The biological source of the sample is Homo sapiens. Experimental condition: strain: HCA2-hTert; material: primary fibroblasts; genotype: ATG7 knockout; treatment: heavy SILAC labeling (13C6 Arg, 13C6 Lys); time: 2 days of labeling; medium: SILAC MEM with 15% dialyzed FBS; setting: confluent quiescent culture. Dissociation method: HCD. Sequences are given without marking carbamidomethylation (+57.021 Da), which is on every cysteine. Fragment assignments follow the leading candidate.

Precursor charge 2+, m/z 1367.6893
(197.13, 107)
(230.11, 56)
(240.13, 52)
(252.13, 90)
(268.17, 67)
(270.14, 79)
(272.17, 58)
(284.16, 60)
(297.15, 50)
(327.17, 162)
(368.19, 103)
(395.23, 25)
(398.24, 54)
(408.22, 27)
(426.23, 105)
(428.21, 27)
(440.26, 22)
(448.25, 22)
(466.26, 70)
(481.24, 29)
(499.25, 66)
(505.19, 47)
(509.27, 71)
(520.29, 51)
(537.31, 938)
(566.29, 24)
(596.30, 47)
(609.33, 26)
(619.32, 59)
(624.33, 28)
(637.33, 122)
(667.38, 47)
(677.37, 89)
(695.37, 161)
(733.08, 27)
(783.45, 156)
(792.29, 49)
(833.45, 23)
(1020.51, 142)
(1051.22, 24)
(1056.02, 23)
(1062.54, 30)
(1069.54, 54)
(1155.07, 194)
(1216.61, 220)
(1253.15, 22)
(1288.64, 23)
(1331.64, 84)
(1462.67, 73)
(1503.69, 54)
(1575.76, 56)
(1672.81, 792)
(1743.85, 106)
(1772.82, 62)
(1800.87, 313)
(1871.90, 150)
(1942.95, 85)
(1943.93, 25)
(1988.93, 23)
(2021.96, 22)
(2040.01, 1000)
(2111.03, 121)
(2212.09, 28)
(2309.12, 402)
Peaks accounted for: y2 +PR = 272.17; y4 +PA = 440.26; y5 +P = 537.31; y7 +FV = 783.45; y10 +GND = 1069.54; y11 +F = 1216.61; y12 +D = 1331.64; y13 +M = 1462.67; y14 +L = 1575.76; y15 +P = 1672.81; y16 +A = 1743.85; y17 +G = 1800.87; y18 +A = 1871.90; y19 +A = 1942.95; y20 +P = 2040.01; y20^2 = 1020.51; y21 +A = 2111.03; y21^2 = 1056.02; y22 +T = 2212.09; y23 +P = 2309.12; y23^2 = 1155.07; y26^2 +APV = 1288.64; b3 +SAA = 230.11; b4 +P = 327.17; b5 +V = 426.23; b7 +PT = 624.33; b8 +A = 695.37; y5-NH3 = 520.29; b5-H2O = 408.22; b8-H2O = 677.37; a5 = 398.24; a8 = 667.38; internal PV = 197.13; internal AAP = 240.13; internal PTA-H2O = 252.13; internal APV = 268.17; internal PTA = 270.14; internal PAAG = 297.15; internal PAAGA = 368.19; internal PVPT = 395.23; internal PVPTA = 466.26; internal PTAPAA = 509.27
Peptide: SAAPVPTAPAAGAPLMDFGNDFVPPAPR (99%)
Mods: none
Theoretical neutral mass: 2733.3585 Da
Precursor mass error: +2.0 ppm
Intensity explained: 88%
Observed mass: 2733.364 Da
Residues whose order the peaks leave open: S1-A2, G19-D21, F22-V23, P25-A26, P27-R28